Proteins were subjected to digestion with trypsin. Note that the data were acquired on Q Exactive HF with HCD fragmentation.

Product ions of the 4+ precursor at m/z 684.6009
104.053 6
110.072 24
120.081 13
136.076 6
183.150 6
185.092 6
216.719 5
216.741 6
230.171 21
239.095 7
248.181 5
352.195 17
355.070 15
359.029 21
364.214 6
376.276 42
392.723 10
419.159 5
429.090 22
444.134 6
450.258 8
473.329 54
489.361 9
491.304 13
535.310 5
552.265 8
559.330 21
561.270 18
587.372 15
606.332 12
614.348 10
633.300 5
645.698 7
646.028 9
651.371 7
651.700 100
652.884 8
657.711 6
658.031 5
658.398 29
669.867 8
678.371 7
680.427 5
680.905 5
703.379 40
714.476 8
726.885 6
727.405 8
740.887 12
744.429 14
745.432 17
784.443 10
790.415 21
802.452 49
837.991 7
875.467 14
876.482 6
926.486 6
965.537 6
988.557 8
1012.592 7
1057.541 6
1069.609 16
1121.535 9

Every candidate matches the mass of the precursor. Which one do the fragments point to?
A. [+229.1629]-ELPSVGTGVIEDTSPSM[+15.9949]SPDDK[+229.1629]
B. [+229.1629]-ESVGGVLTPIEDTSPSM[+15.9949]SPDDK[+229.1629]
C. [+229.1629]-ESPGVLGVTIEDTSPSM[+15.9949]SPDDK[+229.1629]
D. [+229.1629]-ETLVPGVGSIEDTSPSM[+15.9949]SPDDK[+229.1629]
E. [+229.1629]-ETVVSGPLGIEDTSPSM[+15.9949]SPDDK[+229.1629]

[+229.1629]-ETVVSGPLGIEDTSPSM[+15.9949]SPDDK[+229.1629], listed as E.

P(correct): 99%
Peak identities: 376.276 y1 | 491.304 y2 | 606.332 y3 | 703.379 y4 | 352.195 y4²⁺ | 790.415 y5 | 1121.535 y8 | 561.270 y8²⁺ | 559.330 b3 | 658.398 b4 | 745.432 b5 | 802.452 b6 | 1012.592 b8 | 1069.609 b9 | 1057.541 y8-CH4SO | 552.265 y8-H2O²⁺ | 784.443 b6-H2O | 419.159 int. SPSM[+15.9949] | 104.053 immonium M | 230.171 whole tag